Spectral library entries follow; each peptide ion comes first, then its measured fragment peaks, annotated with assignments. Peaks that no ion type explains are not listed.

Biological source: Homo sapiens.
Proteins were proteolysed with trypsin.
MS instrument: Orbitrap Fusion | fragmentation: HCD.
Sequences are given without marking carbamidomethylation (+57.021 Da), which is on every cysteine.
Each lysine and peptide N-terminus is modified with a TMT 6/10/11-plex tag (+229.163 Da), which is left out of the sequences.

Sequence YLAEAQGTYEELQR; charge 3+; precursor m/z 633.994
(706.395,100%) b4
(577.353,61%) b3
(136.075,47%) Imm-Y
(506.316,45%) b2
(674.345,36%) y5
(995.478,29%) y8
(545.303,28%) y4
(230.170,28%) whole tag
(777.431,27%) b5
(175.118,27%) y1
(393.232,27%) b1
(837.409,23%) y6
(416.261,16%) y3
(678.402,14%) a4
(286.150,11%) y2-17
(977.468,11%) y8-18
(938.456,10%) y7
(303.177,10%) y2
(200.101,9%) internal AQ
(656.338,8%) y5-18
(365.237,8%) a1
(201.086,8%) internal AE
(905.490,7%) b6
(293.111,7%) internal YE
(478.320,6%) a2
(259.090,6%) internal EE
(1106.513,6%) y9-17
Certainty: 99%

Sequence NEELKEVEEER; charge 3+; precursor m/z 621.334
(175.119,100%) y1
(230.170,84%) whole tag
(304.160,79%) y2
(715.397,48%) b8^2
(601.344,31%) b6^2
(844.432,31%) b10^2
(779.923,31%) b9^2
(602.288,30%) b3
(661.313,21%) y5
(433.200,18%) y3
(473.252,18%) b2
(158.092,17%) y1-17
(344.211,16%) b1
(650.876,15%) b7^2
(790.346,12%) y6
(630.854,11%) y8^2
(574.301,11%) y7^2
(287.133,11%) y2-17
Certainty: 99%

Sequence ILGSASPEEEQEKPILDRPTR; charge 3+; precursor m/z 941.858
(230.169,100%) whole tag
(343.253,52%) b1
(529.319,48%) y4
(936.182,35%) precursor-17^3
(315.258,34%) a1
(373.218,34%) y3
(1148.125,28%) b17^2
(456.338,25%) b2
(758.460,24%) b6
(512.293,20%) y4-17
(1241.160,17%) y20^2
(175.118,17%) y1
(935.855,14%) precursor-18^3
(671.429,14%) b5
(1325.211,13%) b20^2
(929.010,13%) b13^2
(1184.622,12%) y19^2
(662.914,12%) y9^2
(1232.660,12%) y20-17^2
(600.392,11%) b4
(1176.106,9%) y19-17^2
(950.539,9%) y8-17
(967.567,9%) y8
(1242.633,9%) b10
(1033.561,9%) y15^2
(1113.586,8%) b9
(1499.740,8%) b12
Certainty: 99%